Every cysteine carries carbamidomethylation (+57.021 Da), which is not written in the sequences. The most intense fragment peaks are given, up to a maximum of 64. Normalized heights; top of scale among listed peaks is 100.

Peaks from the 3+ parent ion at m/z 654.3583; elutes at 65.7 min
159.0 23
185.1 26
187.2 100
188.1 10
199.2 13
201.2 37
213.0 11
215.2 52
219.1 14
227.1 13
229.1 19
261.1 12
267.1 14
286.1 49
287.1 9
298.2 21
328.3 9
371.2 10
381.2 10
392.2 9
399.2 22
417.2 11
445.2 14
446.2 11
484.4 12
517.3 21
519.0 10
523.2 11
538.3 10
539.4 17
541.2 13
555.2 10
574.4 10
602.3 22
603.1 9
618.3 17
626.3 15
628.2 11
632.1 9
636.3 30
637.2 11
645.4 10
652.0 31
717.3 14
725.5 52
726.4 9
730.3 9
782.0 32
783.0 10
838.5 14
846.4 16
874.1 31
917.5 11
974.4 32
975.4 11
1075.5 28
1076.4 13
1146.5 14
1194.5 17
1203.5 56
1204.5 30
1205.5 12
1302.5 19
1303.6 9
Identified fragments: 187.2 -> a2, 215.2 -> b2, 286.1 -> b3, 371.2 -> y4-H2O or a4, 381.2 -> b4-H2O, 399.2 -> b4, 446.2 -> y5, 517.3 -> y6, 523.2 -> b11^2+, 538.3 -> y12^2+, 602.3 -> y14^2+, 628.2 -> y7-H2O, 652.0 -> y15^2+, 717.3 -> y8, 725.5 -> y16^2+, 782.0 -> y17^2+, 838.5 -> y18^2+, 846.4 -> y9, 874.1 -> y19^2+, 917.5 -> y10, 974.4 -> y11, 975.4 -> y11 isotope, 1075.5 -> y12, 1076.4 -> y12 isotope, 1146.5 -> y13, 1203.5 -> y14, 1204.5 -> y14 isotope, 1302.5 -> y15, 1303.6 -> y15 isotope
Best hit: TLALLFVGATGAEAEAGGGKK
How sure: 99%
Monoisotopic mass: 1960.0629 Da
Share of listed intensity explained: 60%
Bonds covered: 14 of 20
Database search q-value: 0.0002
Source protein: Myosin-1 (MYH1, P12882)
Position in protein: 619-639
Protein's organism: Homo sapiens
Residues the ladder does not order: T1-L2, A14-E15, G17-K21

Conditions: Derived from Homo sapiens. Sample details: material: skeletal muscle biopsy; clinical group: healthy (no neuromuscular disorder); extract: whole tissue protein lysate, tryptic digest. Enzymatic digestion was performed using trypsin. The peptide ions were fragmented by HCD; the mass spectrometer was Orbitrap Fusion Lumos. Fragment m/z values are accurate only to about 0.5.